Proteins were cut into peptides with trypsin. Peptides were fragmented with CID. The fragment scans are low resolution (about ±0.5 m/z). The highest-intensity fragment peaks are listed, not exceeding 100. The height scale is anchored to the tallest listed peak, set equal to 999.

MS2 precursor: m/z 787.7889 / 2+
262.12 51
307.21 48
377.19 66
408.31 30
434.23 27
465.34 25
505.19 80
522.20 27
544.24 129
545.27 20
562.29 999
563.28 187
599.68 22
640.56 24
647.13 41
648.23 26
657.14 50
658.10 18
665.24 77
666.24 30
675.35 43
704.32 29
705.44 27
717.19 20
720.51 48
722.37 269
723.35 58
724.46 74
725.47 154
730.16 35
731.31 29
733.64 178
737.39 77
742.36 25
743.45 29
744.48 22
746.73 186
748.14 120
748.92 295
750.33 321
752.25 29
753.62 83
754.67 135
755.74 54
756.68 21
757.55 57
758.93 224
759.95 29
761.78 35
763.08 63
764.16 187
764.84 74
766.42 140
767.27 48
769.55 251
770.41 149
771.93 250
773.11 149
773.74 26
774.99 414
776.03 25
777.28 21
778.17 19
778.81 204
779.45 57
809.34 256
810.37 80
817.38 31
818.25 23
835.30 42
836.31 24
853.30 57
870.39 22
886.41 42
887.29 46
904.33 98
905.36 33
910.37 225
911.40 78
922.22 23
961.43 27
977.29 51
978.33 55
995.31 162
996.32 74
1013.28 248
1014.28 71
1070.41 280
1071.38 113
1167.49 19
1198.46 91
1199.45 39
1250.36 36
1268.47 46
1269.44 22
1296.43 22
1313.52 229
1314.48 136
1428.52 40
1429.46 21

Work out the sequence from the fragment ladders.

Precursor: m/z 787.7889; charge: 2+; neutral mass: 1573.563 Da.

In the y series, reading runs from the C-terminus and begins at water plus a proton (19.018):
y2 307.21: +288.19 = possibly C(+57.02) + K/Q (order not shown)
y3 408.31: +101.10 = T
y4 465.34: +57.03 = G
y5 562.29: +96.95 = P
y6 722.37: +160.08 = C(+57.02)
y7 809.34: +86.97 = S
y8 910.37: +101.03 = T
y9 1070.41: +160.04 = C(+57.02)
y10 1198.46: +128.05 = K/Q
y11 1313.52: +115.06 = D
Mass difference, last y ion to MH+: 261.05 = possibly C(+57.02) + T, or F + N, or M(+15.99) + N (order not shown)

b ladder (N-terminus first), start = proton (1.007):
b2 262.12: +261.11 = possibly C(+57.02) + T, or F + N, or M(+15.99) + N (order not shown)
b3 377.19: +115.07 = D
b4 505.19: +128.00 = K/Q
b5 665.24: +160.05 = C(+57.02)
b6 766.42: +101.18 = T
b7 853.30: +86.88 = S
b8 1013.28: +159.98 = C(+57.02)
b10 1167.49: +154.21 = possibly G + P (order not shown)
b11 1268.47: +100.98 = T
b12 1428.52: +160.05 = C(+57.02)
Remainder from the last b ion to MH+ minus water: 128.04 = K/Q

Combined: {261.11}D(K/Q)C[Carbamidomethyl]TSC[Carbamidomethyl]PGTC[Carbamidomethyl](K/Q). These steps give only the mass of each gap.

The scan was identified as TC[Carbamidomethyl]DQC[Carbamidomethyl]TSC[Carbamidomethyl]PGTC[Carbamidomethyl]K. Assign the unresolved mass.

TC[Carbamidomethyl] accounts for the 261.11 gap (calc. 261.078).
The peptide's calculated mass is 1573.563 Da.

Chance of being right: 99%
Peak annotations:
307.21  y2
408.31  y3
465.34  y4
562.29  y5
722.37  y6
809.34  y7
910.37  y8
1070.41  y9
1198.46  y10
1313.52  y11
262.12  b2
377.19  b3
505.19  b4
665.24  b5
766.42  b6
853.30  b7
1013.28  b8
1167.49  b10
1268.47  b11
1428.52  b12
544.24  y5-H2O
704.32  y6-H2O
1296.43  y11-NH3
647.13  b5-H2O
835.30  b7-H2O
995.31  b8-H2O
1250.36  b11-H2O
778.81  parent-H2O++
563.28  y5 iso1
666.24  b5 iso1
723.35  y6 iso1
767.27  b6 iso1
810.37  y7 iso1
911.40  y8 iso1
1014.28  b8 iso1
1071.38  y9 iso1
1199.45  y10 iso1
1269.44  b11 iso1
1314.48  y11 iso1
1429.46  b12 iso1